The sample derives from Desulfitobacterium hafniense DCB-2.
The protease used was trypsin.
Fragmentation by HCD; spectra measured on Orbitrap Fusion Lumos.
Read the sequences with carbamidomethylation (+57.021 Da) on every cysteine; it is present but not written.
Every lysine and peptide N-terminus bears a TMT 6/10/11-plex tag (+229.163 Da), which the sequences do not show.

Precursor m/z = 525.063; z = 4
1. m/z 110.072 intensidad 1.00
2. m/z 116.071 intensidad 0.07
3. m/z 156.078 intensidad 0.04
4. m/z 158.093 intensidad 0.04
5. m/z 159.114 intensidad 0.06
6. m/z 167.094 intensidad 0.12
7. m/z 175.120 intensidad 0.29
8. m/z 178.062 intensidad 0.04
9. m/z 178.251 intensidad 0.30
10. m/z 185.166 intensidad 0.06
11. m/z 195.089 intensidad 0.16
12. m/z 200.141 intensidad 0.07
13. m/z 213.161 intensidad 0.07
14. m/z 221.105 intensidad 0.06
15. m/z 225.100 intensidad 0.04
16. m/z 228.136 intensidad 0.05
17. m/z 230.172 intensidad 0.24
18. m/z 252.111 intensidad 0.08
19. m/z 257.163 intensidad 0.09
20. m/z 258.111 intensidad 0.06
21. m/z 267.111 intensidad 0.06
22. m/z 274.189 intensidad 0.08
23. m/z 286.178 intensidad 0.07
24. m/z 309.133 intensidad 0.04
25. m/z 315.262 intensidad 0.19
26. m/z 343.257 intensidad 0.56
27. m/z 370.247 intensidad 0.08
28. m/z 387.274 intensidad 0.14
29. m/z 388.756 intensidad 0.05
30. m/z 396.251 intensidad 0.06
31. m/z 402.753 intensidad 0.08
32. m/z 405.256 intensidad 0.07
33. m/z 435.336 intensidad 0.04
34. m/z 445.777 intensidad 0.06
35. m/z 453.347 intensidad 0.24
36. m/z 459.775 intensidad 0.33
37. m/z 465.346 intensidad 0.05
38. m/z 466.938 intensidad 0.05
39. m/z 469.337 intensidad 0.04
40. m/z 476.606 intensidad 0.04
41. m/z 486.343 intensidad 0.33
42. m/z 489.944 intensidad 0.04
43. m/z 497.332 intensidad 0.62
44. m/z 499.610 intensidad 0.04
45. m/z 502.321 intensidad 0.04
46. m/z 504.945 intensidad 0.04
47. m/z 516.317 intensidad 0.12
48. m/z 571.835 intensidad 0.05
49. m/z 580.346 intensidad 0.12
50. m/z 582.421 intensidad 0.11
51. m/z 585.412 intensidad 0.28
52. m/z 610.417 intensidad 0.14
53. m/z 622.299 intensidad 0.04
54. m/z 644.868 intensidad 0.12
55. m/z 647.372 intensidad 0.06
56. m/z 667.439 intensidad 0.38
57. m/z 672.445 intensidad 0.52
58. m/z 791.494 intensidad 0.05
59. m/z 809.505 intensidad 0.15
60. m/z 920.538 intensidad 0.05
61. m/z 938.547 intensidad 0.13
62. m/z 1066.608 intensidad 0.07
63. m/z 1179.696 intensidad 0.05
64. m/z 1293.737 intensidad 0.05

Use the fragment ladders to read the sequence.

Since the precursor at m/z 525.063 has charge 4+, its neutral mass is 2096.223 Da.

y series, read from the C-terminus, starting from water plus a proton (19.018):
y1 175.120: +156.102 = R
y2 274.189: +99.069 = V
y3 387.274: +113.085 = L/I
y4 486.343: +99.069 = V
y5 585.412: +99.069 = V
y6 672.445: +87.033 = S
y7 809.505: +137.060 = H
y8 938.547: +129.042 = E
y9 1066.608: +128.061 = Q
y10 1179.696: +113.088 = L/I
y11 1293.737: +114.041 = N
MH+ exceeds the last y ion by 803.49, corresponding to an unread stretch

In the b series, reading runs from the N-terminus and begins at a proton (1.007):
b1 343.257: +342.250 = L/I with the terminal +229.16
b3 497.332: +154.075 = possibly G + P
b4 610.417: +113.085 = L/I
b5 667.439: +57.022 = G

The complement of y 1293.737 lies 137.06 from b 667.439: H

So far the sequence reads L{154.075}LGHNLQEHSVVLVR, with masses in place of the unread parts. Leu and Ile weigh the same, so both are written L.

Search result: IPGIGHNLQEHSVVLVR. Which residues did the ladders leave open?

- PG: calculated 154.074, observed 154.075
The whole peptide comes to 2096.206 Da, against 2096.223 measured.

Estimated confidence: 99%
Peak annotations: H immonium at 110.072, y1-NH3 at 158.093, int GH-CO at 167.094, y1 at 175.120, int VL-CO at 185.166, int GH at 195.089, int NL-CO at 200.141, int VL at 213.161, int HS at 225.100, int NL at 228.136, whole tag at 230.172, int HN at 252.111, y2-NH3 at 257.163, int QE at 258.111, int EH at 267.111, y2 at 274.189, int SVV at 286.178, int GHN at 309.133, a1 at 315.262, b1 at 343.257, y3-NH3 at 370.247, y3 at 387.274, y7-H2O++ at 396.251, b6++ at 402.753, y7++ at 405.256, b7++ at 459.775, a3 at 469.337, y4 at 486.343, b3 at 497.332, b12+++ at 504.945, b8++ at 516.317, b9-NH3++ at 571.835, b9++ at 580.346, a4 at 582.421, y5 at 585.412, b4 at 610.417, b10++ at 644.868, y11++ at 647.372, b5 at 667.439, y6 at 672.445, y7-H2O at 791.494, y7 at 809.505, y8-H2O at 920.538, y8 at 938.547, y9 at 1066.608, y10 at 1179.696, y11 at 1293.737